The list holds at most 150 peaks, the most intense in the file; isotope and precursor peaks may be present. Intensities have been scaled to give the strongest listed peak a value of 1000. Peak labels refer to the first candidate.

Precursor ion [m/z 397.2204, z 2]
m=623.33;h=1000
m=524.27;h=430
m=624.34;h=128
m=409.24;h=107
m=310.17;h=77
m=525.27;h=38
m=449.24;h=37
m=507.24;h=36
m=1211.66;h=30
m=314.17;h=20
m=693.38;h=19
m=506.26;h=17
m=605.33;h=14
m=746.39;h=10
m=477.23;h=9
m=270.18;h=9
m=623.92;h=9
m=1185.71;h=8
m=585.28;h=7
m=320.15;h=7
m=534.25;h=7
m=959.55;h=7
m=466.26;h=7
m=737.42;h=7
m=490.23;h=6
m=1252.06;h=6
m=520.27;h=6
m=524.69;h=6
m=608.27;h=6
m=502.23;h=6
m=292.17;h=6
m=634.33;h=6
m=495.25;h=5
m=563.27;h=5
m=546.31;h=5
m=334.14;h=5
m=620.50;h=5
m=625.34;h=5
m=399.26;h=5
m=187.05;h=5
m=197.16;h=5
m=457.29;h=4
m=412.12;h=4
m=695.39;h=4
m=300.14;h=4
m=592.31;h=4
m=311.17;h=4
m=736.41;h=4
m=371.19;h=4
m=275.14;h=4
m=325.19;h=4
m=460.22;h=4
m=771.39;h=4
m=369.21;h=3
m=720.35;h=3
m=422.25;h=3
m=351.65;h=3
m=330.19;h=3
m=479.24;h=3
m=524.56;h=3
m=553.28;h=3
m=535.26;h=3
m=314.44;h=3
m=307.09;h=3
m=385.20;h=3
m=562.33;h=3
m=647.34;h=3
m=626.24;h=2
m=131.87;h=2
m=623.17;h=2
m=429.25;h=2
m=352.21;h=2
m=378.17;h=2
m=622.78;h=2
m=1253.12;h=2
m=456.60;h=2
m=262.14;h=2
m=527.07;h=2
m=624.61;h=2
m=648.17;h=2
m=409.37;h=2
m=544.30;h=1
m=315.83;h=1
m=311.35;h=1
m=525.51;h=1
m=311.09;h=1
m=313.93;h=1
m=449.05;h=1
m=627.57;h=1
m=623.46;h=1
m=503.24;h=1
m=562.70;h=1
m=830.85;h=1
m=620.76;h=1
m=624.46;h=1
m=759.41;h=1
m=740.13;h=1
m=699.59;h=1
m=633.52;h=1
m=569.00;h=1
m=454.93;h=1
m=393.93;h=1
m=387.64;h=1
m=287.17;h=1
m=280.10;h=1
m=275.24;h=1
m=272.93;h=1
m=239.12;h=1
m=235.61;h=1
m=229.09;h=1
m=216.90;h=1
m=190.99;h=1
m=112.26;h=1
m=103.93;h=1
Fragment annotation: 310.17 = y2 +YK, 409.24 = y3 +V, 524.27 = y4 +D, 623.33 = y5 +V, 736.41 = y6 +L, 270.18 = b3 +GLV, 647.34 = b6 +DVY, 292.17 = y2-H2O, 506.26 = y4-H2O, 507.24 = y4-NH3, 605.33 = y5-H2O, 466.26 = b5-H2O, 378.17 = internal DVY, 477.23 = internal VDVY, 311.17 = y2 isotope, 525.27 = y4 isotope, 624.34 = y5 isotope, 625.34 = y5 2nd isotope
Sequence: GLVDVYK
Match confidence: secure
Elemental formula: C37H60N8O11
Calculated mass: 792.4382 Da
Precursor mass error: -15.0 ppm
Intensity explained: 84%
Backbone bonds with an ion: 6 of 6
Species: Periconia digitata
Observed mass: 792.426 Da
Stretches of unproven order: none

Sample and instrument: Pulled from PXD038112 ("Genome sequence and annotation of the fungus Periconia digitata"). Sample: Periconia digitata. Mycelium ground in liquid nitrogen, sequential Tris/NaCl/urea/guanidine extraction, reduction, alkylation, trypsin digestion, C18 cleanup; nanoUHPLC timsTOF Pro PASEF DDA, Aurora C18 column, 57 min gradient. Experimental condition: strain: Y3 (CNCM I-4278); material: mycelium. Peptides were generated by digestion with trypsin. The data come from timsTOF Pro.